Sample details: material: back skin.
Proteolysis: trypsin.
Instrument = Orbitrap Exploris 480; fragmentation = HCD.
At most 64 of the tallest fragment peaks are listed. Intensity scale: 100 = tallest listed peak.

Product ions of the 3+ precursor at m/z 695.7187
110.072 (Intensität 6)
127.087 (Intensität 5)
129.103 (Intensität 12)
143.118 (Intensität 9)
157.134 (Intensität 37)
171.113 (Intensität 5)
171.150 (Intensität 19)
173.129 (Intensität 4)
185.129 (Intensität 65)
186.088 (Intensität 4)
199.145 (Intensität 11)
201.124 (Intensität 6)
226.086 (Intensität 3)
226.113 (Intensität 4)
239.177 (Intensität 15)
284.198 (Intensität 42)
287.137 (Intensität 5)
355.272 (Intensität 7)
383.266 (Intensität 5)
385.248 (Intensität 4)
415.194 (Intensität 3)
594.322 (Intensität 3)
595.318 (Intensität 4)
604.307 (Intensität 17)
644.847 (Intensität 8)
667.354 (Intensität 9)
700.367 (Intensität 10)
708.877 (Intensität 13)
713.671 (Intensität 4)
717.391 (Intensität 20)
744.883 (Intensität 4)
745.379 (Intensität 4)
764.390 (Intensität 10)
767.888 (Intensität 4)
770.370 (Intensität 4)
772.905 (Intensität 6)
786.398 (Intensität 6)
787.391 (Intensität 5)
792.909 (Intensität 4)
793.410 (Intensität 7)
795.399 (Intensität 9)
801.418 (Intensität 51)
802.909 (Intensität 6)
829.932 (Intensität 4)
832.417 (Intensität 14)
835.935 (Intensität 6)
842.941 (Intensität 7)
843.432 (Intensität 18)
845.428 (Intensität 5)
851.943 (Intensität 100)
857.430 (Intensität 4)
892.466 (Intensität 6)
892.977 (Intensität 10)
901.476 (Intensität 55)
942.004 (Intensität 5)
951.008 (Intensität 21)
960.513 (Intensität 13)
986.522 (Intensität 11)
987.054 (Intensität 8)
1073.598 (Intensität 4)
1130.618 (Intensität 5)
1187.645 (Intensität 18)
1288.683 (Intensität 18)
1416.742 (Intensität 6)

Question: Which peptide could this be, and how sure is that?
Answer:
  LAVVTGQQTGGIKDIGSRGDI (near certain)

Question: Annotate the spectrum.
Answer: 851.943 -> y17 2+, 185.129 -> b2, 901.476 -> y18 2+, 801.418 -> y16 2+, 284.198 -> b3, 157.134 -> a2, 951.008 -> y19 2+, 717.391 -> y7, 171.150 -> int VV-CO, 1187.645 -> y12, 1288.683 -> y13, 843.432 -> y17-NH3 2+, 604.307 -> y6, 832.417 -> y8, 960.513 -> y9, 708.877 -> y14 2+, 986.522 -> y20 2+, 199.145 -> int VV, 764.390 -> y15-NH3 2+, 700.367 -> y7-NH3, 143.118 -> int AV-CO, 644.847 -> y13 2+, 842.941 -> y17-H2O 2+, 793.410 -> y16-NH3 2+ 13C, 355.272 -> a4, 201.124 -> int VT, 892.466 -> y18-H2O 2+, 772.905 -> y15 2+, 1416.742 -> y14, 1130.618 -> y11, 942.004 -> y19-H2O 2+, 287.137 -> int TGQ, 171.113 -> int AV, 383.266 -> b4, 792.909 -> y16-NH3 2+, 173.129 -> int VT-CO, 1073.598 -> y10, 186.088 -> int GQ, 415.194 -> int TGQQ, 594.322 -> y12 2+